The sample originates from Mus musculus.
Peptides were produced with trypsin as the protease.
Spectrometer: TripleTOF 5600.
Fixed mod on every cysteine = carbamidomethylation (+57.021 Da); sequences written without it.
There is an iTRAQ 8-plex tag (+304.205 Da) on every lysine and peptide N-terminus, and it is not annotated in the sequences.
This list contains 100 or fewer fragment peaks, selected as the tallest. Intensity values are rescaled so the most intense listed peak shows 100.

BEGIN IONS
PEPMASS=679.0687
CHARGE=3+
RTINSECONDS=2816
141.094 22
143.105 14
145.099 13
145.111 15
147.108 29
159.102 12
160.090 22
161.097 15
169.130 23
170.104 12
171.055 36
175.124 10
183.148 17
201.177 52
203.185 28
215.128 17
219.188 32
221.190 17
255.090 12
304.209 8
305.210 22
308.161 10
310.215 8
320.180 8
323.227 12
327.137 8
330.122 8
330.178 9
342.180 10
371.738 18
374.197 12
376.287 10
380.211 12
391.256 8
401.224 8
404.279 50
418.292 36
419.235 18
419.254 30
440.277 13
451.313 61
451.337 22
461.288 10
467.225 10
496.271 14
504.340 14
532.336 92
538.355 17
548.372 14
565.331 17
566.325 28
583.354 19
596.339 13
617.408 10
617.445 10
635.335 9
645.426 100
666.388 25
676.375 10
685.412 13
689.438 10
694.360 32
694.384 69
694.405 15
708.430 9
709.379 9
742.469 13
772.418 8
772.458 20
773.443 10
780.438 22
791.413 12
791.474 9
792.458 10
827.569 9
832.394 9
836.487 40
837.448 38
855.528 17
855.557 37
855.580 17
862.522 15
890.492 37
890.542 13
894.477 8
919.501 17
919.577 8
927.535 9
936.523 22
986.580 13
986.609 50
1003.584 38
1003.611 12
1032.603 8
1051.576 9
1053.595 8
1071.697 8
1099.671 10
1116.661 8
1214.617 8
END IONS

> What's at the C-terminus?
Lysine, written K.

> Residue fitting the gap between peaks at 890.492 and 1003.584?
The gap amounts to 113.092; the matching residue is leucine or isoleucine (L/I) at residue mass 113.084.

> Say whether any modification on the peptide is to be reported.
No, nothing to report.

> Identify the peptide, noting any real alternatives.
NFQPVIIFSFSK (0.99)

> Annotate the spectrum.
451.31  y1 +K
538.36  y2 +S
685.41  y3 +F
772.46  y4 +S
919.50  y5 +F
1032.60  y6 +I
419.25  b1 +N
566.33  b2 +F
694.38  b3 +Q
890.49  b5 +PV
1003.58  b6 +I
1116.66  b7 +I
676.38  b3-H2O
986.58  b6-NH3
391.26  a1
666.39  a3
305.21  cleaved tag

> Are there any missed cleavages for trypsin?
None present.

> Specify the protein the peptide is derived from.
Exosome RNA helicase MTR4 (Mtrex, Q9CZU3), residues 383 to 394 (shared; other genes: 1).

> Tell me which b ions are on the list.
b1, b2, b3, b5, b6 and b7.

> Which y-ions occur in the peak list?
y1, y2, y3, y4, y5 and y6.